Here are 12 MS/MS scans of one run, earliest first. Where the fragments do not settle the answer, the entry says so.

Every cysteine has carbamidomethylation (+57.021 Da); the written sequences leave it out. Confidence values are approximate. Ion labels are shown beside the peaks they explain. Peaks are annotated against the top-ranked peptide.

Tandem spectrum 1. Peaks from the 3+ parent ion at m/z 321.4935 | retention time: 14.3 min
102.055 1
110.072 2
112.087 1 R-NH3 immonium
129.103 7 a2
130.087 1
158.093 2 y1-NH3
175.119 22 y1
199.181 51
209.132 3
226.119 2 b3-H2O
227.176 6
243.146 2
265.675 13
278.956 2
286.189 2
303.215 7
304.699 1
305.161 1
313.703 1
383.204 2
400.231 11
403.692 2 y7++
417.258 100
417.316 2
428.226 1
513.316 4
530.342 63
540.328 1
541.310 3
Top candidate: GVSGTDDRR
Estimated confidence: 0.40
Measured neutral mass: 961.459 Da

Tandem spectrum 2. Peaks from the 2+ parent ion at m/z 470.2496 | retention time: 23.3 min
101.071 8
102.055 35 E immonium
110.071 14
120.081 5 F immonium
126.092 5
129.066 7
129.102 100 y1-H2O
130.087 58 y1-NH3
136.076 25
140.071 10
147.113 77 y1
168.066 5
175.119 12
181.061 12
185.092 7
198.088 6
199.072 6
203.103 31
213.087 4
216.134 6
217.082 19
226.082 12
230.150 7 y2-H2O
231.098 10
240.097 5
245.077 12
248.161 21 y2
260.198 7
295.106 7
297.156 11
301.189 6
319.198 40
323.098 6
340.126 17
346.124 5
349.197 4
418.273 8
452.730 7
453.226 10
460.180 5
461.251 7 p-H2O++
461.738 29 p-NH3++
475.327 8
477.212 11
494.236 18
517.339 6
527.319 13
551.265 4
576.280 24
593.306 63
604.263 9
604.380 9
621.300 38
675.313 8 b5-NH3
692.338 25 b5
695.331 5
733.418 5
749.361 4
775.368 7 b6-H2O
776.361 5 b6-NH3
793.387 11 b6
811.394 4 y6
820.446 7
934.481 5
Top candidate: KFWTETK
Estimated confidence: 0.40
Measured neutral mass: 938.485 Da

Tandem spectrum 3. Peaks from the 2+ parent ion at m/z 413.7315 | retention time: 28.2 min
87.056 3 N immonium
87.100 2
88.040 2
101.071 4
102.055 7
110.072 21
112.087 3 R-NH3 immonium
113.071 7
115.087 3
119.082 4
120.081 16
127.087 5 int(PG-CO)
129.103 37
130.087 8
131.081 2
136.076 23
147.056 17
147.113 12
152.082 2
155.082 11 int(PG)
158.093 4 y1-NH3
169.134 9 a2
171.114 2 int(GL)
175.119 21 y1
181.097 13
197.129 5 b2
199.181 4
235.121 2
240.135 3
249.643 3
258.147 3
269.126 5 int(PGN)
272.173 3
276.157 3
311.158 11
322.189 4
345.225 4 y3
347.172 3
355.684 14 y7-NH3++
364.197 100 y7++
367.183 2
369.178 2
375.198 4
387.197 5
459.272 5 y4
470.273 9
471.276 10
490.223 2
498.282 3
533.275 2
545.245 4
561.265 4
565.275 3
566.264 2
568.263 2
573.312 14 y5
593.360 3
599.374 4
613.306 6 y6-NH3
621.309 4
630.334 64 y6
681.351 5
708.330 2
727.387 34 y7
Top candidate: VPGNNGLR
Estimated confidence: 0.95
Modifications: none | Calculated monoisotopic mass: 825.4457 Da | Precursor mass error: +3.3 ppm | Matched intensity: 51% | Protein's organism: Bombyx mori | Measured neutral mass: 825.448 Da | Order taken from the database: G6-L7

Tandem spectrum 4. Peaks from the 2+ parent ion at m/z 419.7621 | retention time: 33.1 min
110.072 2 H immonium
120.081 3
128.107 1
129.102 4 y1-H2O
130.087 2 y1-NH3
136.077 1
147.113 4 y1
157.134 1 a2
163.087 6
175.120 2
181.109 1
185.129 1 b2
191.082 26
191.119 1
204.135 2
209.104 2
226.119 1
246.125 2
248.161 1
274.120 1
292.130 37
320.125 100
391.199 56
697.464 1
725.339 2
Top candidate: LAVTAVHK
Estimated confidence: 0.30
Measured neutral mass: 837.510 Da

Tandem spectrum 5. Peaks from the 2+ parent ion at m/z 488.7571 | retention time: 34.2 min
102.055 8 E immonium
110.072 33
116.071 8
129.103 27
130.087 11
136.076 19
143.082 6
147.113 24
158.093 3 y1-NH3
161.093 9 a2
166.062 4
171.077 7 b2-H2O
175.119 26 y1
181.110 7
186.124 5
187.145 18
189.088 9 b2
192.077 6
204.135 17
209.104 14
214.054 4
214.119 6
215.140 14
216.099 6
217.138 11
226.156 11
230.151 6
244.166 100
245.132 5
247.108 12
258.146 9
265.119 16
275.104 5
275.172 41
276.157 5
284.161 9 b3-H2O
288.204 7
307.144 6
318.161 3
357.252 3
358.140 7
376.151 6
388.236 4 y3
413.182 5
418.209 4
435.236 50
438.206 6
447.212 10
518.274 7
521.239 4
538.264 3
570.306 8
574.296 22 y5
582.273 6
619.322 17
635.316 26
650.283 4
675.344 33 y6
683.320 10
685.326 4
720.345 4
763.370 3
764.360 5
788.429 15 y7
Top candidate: STLTGEVNR
Estimated confidence: 0.85
Modifications: none | Calculated monoisotopic mass: 975.4985 Da | Precursor mass error: +1.1 ppm | Matched intensity: 18% | Measured neutral mass: 975.500 Da | Order taken from the database: S1-T2, G5-E6, V7-N8

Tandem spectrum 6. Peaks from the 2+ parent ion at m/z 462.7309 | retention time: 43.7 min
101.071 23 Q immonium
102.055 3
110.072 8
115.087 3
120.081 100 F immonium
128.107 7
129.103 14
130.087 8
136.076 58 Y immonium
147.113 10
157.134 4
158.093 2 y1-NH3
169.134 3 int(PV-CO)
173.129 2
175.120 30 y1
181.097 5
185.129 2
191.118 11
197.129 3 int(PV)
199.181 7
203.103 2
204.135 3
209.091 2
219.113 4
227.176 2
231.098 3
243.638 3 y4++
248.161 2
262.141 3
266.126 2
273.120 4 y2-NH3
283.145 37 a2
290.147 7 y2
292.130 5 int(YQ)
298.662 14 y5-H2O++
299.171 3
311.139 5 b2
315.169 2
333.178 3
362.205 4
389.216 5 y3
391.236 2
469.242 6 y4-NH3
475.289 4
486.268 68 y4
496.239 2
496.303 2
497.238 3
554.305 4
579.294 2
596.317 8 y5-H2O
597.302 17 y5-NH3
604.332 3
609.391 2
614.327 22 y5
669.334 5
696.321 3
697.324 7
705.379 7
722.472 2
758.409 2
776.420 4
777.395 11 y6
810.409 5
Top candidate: FYQPVDR
Estimated confidence: 0.98
Modifications: none | Calculated monoisotopic mass: 923.4501 Da | Precursor mass error: -3.1 ppm | Matched intensity: 71% | Measured neutral mass: 923.447 Da | Order taken from the database: none
Probably mixed in: FATELNTK, charge 2, m/z 462.25; its peaks: y1 147.113, b2 219.113, y2 248.161, y3 362.205, y4 475.289, y5 604.332, y6 705.379, y7 776.420

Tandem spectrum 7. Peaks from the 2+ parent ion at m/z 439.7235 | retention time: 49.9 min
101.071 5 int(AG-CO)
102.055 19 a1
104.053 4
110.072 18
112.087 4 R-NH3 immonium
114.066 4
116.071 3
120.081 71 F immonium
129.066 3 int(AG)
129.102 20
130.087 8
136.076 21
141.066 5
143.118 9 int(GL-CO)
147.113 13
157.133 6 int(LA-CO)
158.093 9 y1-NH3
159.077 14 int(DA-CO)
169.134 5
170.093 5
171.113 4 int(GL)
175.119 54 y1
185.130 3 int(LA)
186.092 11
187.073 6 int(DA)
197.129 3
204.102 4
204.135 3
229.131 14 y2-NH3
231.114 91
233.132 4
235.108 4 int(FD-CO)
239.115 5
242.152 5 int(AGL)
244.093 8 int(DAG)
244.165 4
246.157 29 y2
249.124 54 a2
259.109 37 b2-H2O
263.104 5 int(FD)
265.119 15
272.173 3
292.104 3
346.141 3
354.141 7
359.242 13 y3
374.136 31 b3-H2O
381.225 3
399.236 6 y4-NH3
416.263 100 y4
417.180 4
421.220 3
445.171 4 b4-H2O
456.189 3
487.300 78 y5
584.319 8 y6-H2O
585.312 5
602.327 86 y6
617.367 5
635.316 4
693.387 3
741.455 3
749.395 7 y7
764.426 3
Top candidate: EFDAGLAR
Estimated confidence: 0.99
Modifications: none | Calculated monoisotopic mass: 877.4294 Da | Precursor mass error: +3.5 ppm | Matched intensity: 70% | Measured neutral mass: 877.432 Da | Order taken from the database: none

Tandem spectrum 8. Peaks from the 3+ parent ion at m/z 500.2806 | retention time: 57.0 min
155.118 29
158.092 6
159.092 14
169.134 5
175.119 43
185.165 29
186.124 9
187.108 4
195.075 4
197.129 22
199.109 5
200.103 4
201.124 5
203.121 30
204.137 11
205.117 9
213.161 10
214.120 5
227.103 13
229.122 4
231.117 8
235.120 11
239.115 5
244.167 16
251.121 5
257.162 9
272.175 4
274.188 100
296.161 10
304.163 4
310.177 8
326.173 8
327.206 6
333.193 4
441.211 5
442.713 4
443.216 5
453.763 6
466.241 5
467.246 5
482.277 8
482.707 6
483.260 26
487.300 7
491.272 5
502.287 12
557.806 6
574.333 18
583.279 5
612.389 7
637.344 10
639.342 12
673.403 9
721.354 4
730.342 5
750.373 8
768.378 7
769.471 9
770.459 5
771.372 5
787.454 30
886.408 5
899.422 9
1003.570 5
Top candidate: none found
Measured neutral mass: 1497.820 Da

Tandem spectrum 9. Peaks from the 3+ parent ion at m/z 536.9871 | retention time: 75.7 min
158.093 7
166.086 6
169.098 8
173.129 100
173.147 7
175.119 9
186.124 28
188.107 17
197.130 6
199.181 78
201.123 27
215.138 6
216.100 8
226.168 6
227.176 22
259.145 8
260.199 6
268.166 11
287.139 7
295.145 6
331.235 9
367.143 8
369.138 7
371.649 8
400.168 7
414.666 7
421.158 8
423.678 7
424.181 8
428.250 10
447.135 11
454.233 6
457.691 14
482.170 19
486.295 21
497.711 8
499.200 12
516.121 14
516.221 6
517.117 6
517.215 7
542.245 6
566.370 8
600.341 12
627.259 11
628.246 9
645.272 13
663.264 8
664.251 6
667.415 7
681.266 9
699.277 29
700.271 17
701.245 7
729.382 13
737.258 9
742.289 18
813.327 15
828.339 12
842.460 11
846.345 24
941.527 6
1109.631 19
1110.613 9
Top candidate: not identified
Measured neutral mass: 1607.939 Da

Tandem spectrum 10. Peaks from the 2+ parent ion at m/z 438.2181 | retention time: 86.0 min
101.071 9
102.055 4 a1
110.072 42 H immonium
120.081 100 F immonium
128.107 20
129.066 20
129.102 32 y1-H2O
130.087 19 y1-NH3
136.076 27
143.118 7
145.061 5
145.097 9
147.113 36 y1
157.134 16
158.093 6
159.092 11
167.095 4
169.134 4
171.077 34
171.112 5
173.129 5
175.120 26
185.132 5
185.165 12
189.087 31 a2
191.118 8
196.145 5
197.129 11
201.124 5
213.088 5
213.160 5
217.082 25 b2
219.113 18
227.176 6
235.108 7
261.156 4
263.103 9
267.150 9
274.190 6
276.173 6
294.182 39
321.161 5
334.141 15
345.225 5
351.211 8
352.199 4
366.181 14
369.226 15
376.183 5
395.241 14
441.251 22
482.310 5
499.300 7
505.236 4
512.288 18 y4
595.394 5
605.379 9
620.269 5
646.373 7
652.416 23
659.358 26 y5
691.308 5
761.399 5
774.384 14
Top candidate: ESFDHLK
Estimated confidence: 0.30
Measured neutral mass: 874.422 Da
Probably mixed in: QLLGIHGLLPPR, charge 3, m/z 438.61; its peaks: y1 175.120, y3 369.226, y4 482.310, y5 595.394, y6 652.416

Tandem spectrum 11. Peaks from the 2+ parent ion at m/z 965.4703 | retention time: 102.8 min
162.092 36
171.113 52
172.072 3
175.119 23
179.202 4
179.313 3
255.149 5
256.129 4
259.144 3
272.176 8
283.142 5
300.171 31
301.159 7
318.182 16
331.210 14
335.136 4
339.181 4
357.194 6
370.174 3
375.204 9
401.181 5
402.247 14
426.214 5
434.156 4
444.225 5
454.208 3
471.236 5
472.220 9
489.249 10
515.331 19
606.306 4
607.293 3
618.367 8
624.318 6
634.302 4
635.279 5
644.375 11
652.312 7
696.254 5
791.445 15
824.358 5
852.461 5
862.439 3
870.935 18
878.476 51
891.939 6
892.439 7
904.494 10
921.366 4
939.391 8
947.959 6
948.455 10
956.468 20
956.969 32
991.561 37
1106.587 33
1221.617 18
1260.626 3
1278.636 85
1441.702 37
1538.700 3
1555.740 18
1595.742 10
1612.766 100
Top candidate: unknown
Measured neutral mass: 1928.926 Da

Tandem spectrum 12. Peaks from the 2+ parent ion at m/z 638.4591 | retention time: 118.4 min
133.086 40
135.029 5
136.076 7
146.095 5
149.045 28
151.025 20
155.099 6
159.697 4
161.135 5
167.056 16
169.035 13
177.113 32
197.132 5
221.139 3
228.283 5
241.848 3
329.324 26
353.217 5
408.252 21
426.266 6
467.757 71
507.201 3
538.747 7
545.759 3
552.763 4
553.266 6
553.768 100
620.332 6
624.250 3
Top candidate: unknown
Measured neutral mass: 1274.904 Da

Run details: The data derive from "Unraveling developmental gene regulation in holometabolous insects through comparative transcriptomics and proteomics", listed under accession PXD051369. Derived from Bombyx mori. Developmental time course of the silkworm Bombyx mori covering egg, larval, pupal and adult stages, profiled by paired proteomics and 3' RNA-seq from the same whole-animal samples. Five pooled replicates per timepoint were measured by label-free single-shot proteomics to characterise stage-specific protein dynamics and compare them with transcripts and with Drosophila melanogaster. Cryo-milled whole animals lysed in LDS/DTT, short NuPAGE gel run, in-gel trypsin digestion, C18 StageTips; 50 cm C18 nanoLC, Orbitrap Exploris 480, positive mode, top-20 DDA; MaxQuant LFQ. The sample: material: whole animal; time: pupa, day 3 post-pupation; stage: pupa. The protease used was trypsin. Instrument used: Orbitrap Exploris 480. Fragmentation used: HCD.